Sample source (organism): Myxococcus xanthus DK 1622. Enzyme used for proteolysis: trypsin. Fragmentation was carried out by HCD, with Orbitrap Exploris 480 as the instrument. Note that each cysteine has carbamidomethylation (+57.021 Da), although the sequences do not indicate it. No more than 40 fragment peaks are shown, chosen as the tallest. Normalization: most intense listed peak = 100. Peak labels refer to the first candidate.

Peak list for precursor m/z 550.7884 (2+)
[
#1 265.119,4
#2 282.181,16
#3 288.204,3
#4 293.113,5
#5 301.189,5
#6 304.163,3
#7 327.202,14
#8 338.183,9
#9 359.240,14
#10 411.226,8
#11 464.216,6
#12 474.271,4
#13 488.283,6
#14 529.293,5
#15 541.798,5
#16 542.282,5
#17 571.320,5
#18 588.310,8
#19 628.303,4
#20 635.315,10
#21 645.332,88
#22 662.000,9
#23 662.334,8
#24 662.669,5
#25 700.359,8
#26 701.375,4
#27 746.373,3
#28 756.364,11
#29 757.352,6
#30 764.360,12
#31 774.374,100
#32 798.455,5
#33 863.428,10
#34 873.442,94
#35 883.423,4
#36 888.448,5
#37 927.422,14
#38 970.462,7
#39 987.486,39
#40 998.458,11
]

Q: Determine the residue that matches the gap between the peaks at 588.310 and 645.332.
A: The residue matching the gap of 57.022 is glycine (G), residue mass 57.021.

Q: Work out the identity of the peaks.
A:
m/z 288.204: y2 +LR
m/z 359.240: y3 +A
m/z 474.271: y4 +D
m/z 588.310: y5 +N
m/z 645.332: y6 +G
m/z 774.374: y7 +E
m/z 873.442: y8 +V
m/z 987.486: y9 +N
m/z 327.202: b3 +INV
m/z 628.303: y6-NH3
m/z 756.364: y7-H2O
m/z 757.352: y7-NH3
m/z 970.462: y9-NH3

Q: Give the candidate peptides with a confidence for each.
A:
#1 INVEGNDALR [99%]
Looks chimeric with: TAYEM(ox)ALER [z=2] - y2 304.163, y4 488.283, y5 635.315, y6 764.360, y7 927.422, y8 998.458